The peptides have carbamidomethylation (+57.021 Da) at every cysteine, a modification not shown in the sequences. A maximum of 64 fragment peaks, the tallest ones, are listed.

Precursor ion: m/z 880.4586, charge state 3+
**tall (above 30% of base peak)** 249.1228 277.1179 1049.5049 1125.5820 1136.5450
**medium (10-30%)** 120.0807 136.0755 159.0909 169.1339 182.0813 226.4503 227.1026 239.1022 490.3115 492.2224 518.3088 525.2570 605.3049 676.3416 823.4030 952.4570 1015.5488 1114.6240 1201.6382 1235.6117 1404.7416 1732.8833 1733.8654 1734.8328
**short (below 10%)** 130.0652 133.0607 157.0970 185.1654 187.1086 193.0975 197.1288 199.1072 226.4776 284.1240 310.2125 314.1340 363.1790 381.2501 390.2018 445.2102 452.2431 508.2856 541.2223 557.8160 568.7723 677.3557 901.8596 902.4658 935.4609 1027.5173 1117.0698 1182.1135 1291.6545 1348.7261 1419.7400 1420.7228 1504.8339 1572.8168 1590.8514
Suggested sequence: FEIPVIAHPTDALVSPEFAIEMGR
Estimated probability: 0.99
PTMs: none
Calculated mass: 2638.3465 Da
Cleavages seen: 16 of 23
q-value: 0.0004
Observed mass: 2638.354 Da
Matched peaks:
immonium F: 120.08
internal PV-CO: 169.13
internal VS: 187.11
internal PV: 197.13
internal PT: 199.11
internal PE: 227.10
a2: 249.12
b2: 277.12
internal IPV: 310.21
internal PTD: 314.13
y3: 363.18
internal PVIA: 381.25
b3: 390.20
internal PEFA: 445.21
y4: 492.22
internal PVIAH: 518.31
y9++: 525.26
y10++: 568.77
y5: 605.30
y6: 676.34
y7: 823.40
y17++: 935.46
y8: 952.46
y19++: 1027.52
y9: 1049.50
y21-NH3++: 1117.07
y21++: 1125.58
y10: 1136.55
y22++: 1182.11
y11: 1235.61
b12: 1291.65
b13: 1404.74
y13: 1419.74
b15-H2O: 1572.82
b15: 1590.85
y16: 1732.88

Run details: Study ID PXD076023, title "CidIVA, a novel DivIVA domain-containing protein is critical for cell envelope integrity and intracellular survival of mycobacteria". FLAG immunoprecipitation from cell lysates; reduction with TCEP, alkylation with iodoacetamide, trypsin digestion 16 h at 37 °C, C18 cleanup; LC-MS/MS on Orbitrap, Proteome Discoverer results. Experimental condition: organism: Mycobacterium smegmatis; material: cell lysate immunoprecipitate; treatment: anti-FLAG pull-down; time: 12 h growth. The proteins had been digested by trypsin. Fragment spectra were generated by HCD and measured on orbitrap.